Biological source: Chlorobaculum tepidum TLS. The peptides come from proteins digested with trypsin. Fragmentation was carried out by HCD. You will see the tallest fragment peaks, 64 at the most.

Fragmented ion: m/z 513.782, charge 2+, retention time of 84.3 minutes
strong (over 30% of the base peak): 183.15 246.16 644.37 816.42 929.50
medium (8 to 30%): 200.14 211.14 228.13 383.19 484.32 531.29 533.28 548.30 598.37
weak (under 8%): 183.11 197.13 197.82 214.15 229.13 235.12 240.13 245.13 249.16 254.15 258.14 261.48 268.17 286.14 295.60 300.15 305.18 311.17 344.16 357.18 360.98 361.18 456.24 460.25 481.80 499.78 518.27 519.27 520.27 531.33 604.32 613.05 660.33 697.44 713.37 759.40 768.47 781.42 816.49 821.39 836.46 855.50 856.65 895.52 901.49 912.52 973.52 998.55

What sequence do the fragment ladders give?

The 2+ precursor at m/z 513.782 corresponds to a neutral mass of 1025.549 Da.

y ladder (C-terminus first), start = water + proton (19.018):
y2 246.16: +227.14 = possibly A + R, or L/I + N, or Q + V (order not shown)
y3 361.18: +115.02 = D
y4 460.25: +99.07 = V
y5 531.29: +71.04 = A
y6 644.37: +113.08 = L/I
y7 759.40: +115.03 = D
y8 816.42: +57.02 = G
y9 929.50: +113.08 = L/I
Remainder from the last y ion to MH+: 97.06 = P

b series, N-terminal residue first, counted from a proton (1.007):
b2 211.14: +210.13 = possibly L/I + P (order not shown)
b3 268.17: +57.03 = G
b4 383.19: +115.02 = D

Sequence with mass gaps: PLGDLAVD<227.14>. Leu and Ile weigh the same, so both are written L.

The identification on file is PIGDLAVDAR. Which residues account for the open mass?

AR weighs 227.138, for the gap of 227.14.
Whole peptide: calculated 1025.551 Da, measured 1025.549.

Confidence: high
Identified fragments: 816.42 -> y8, 183.15 -> a2, 246.16 -> y2, 929.50 -> y9, 644.37 -> y6, 211.14 -> b2, 383.19 -> b4, 531.29 -> y5, 759.40 -> y7, 286.14 -> int. IGD, 357.18 -> int. GDLA, 268.17 -> b3, 460.25 -> y4, 361.18 -> y3, 300.15 -> int. DLA, 344.16 -> y3-NH3, 229.13 -> y2-NH3